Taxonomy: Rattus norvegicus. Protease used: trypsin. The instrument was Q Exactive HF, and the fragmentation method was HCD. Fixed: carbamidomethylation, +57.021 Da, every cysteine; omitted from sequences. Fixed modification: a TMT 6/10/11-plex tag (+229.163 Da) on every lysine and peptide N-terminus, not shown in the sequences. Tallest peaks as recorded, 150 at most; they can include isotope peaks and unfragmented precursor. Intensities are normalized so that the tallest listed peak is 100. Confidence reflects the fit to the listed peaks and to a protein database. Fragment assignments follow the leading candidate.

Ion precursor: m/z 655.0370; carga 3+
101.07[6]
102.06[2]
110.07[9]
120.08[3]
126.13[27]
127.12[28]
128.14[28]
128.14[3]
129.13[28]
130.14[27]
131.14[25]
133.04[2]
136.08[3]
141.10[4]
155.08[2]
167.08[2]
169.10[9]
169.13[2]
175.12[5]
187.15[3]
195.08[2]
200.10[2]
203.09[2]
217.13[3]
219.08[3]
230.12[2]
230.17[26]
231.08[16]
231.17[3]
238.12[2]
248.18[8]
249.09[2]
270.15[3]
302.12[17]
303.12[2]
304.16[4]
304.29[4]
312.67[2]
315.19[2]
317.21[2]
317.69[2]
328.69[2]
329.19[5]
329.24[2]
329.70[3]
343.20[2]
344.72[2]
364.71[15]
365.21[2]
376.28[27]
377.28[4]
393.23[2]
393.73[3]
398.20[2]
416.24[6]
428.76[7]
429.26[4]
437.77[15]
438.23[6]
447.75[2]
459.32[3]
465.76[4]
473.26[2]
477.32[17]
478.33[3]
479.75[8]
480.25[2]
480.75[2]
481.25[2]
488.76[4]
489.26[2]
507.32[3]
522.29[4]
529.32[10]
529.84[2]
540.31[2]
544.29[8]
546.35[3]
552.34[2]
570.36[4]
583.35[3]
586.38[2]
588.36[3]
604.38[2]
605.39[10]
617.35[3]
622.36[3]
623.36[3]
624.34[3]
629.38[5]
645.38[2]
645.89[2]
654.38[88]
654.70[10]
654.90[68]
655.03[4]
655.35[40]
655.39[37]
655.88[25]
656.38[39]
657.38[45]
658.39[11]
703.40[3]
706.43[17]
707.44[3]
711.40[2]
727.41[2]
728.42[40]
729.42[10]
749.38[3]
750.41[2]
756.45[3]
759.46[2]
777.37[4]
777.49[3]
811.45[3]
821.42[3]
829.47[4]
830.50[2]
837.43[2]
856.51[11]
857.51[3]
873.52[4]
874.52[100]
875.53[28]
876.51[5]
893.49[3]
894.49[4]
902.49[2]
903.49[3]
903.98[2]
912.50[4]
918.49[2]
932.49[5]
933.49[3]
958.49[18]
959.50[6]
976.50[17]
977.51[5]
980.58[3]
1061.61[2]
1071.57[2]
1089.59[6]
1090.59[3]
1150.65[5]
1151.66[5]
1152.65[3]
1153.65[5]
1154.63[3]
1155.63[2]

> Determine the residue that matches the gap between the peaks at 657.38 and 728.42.
The interval measures 71.04 and matches alanine (A), residue mass 71.04.

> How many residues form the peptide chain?
Length: 14 residues.

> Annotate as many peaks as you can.
y6 (874.52), b4 (657.38), b5 (728.42), reporter (129.13), reporter (128.14), y6 13C (875.53), reporter (127.12), y1 (376.28), reporter (126.13), reporter (130.14), whole tag (230.17), reporter (131.14), b7-H2O (958.49), b7 (976.50), y2 (477.32), y4 (706.43), int. M(ox)T-H2O (231.08), y6++ (437.77), b4 13C (658.39), y6-H2O (856.51), b5 13C (729.42), y3 (605.39), b3 (529.32), int. PA (169.10), y6-H2O++ (428.76), imm. Q (101.07), b2 (416.24), b8 (1089.59), b7 13C (977.51), a4 (629.38), int. PA-CO (141.10), y6-H2O++ 13C (429.26), y1 13C (377.28), b7-CH4SO (912.50), y2-H2O (459.32), y6-NH3 (857.51), int. PAT (270.15), y3-NH3 (588.36), int. AM(ox) (219.08), y2 13C (478.33), b6-CH4SO (811.45), b8 13C (1090.59), whole tag 13C (231.17), int. TQ (230.12), y4-H2O++ (344.72), b5-NH3 (711.40), int. M(ox)T (249.09), b8-H2O (1071.57), int. PATQ (398.20), int. QA (200.10), y5-H2O (759.46)

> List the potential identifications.
1. ADLQAM(ox)TIPATQTK - secure

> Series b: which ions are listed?
b2, b3, b4, b5, b7 and b8.

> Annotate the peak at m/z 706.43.
mz=706.43; ion=y4; description=the last 4 residues (TQTK), charge 1+

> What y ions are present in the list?
y1, y2, y3, y4 and y6.

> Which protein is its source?
Melanoma-associated antigen D1 (Maged2, Q9EPI7), residues 111 to 124.